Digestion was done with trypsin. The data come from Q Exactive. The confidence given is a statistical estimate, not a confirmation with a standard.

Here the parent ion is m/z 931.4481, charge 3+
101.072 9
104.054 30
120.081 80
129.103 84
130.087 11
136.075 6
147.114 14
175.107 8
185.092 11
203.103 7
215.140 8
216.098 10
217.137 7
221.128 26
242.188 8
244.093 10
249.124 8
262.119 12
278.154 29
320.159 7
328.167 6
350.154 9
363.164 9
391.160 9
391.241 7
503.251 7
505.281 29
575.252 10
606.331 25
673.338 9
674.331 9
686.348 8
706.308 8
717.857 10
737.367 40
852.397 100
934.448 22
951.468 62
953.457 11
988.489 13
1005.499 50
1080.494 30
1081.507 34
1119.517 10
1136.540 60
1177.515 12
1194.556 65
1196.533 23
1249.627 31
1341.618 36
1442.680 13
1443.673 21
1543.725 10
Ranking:
#1 LKDSQNTFAMLTTFNEVDMTNLMK | confident
Modified residues: none
Chemical formula: C120H194N30O40S3
Calculated mass: 2791.3231 Da
Cleavages seen: 18 of 23
Ion assignments:
101.072 9 imm. Q
104.054 30 imm. M
120.081 80 imm. F
129.103 84 y1-H2O
130.087 11 y1-NH3
136.075 6 ?
147.114 14 y1
175.107 8 internal-TT-CO
185.092 11 internal-TT-H2O
203.103 7 internal-TT
215.140 8 internal-LT
216.098 10 internal-SQ
217.137 7 ?
221.128 26 internal-TF-CO
242.188 8 b2
244.093 10 internal-NE
249.124 8 internal-TF
262.119 12 internal-FN
278.154 29 y2
320.159 7 internal-TFA
328.167 6 ?
350.154 9 internal-FAM
363.164 9 internal-NTF
391.160 9 internal-FNE
391.241 7 y3
503.251 7 b9 2+
505.281 29 y4
575.252 10 ?
606.331 25 y5
673.338 9 ?
674.331 9 ?
686.348 8 b6
706.308 8 ?
717.857 10 b13-NH3 2+
737.367 40 y6
852.397 100 y7
934.448 22 b8
951.468 62 y8
953.457 11 ?
988.489 13 b9-NH3
1005.499 50 b9
1080.494 30 y9
1081.507 34 ?
1119.517 10 b10-NH3
1136.540 60 b10
1177.515 12 y10-NH3
1194.556 65 y10
1196.533 23 ?
1249.627 31 b11
1341.618 36 y11
1442.680 13 y12
1443.673 21 y12 isotope
1543.725 10 y13